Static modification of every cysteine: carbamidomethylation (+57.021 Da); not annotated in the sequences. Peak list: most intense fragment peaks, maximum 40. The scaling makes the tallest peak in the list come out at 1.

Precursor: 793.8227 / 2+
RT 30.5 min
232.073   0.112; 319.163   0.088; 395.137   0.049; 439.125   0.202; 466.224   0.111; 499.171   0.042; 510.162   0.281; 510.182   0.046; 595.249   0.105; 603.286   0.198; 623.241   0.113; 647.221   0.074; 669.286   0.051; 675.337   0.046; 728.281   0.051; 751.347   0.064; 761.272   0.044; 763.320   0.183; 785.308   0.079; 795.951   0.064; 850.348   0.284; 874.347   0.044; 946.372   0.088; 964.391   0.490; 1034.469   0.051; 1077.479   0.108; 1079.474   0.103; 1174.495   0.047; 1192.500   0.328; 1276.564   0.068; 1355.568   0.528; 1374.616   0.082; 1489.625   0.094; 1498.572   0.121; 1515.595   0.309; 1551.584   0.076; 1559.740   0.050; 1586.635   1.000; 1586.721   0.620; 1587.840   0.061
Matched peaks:
| m/z | ion |
|---|---|
| 319.16 | y3 +DGK |
| 466.22 | y4 +F |
| 603.29 | y5 +H |
| 763.32 | y6 +C |
| 850.35 | y7 +S |
| 964.39 | y8 +N |
| 1077.48 | y9 +I |
| 1192.50 | y10 +D |
| 1355.57 | y11 +Y |
| 1515.60 | y12 +C |
| 232.07 | b2 +AC |
| 395.14 | b3 +Y |
| 510.16 | b4 +D |
| 623.24 | b5 +I |
| 946.37 | y8-H2O |
| 1174.50 | y10-H2O |
| 669.29 | y11-H2O^2 |
| 1498.57 | y12-NH3 |
| 595.25 | a5 |
| 785.31 | p-NH3^2 |
| 1586.64 | p |
| 439.13 | int(CYD) |
| 499.17 | int(NSCH) |
Proposed sequence: ACYDINSCHFDGK (0.99)
Modifications: only the fixed ones; Molecular formula: C66H95N19O23S2; Monoisotopic mass: 1585.6290 Da; Error: +1.2 ppm; Explained intensity: 75%; Observed mass: 1585.631 Da

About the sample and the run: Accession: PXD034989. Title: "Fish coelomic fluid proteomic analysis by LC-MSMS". Proteins were proteolysed with trypsin. Instrument for these spectra: timsTOF Pro.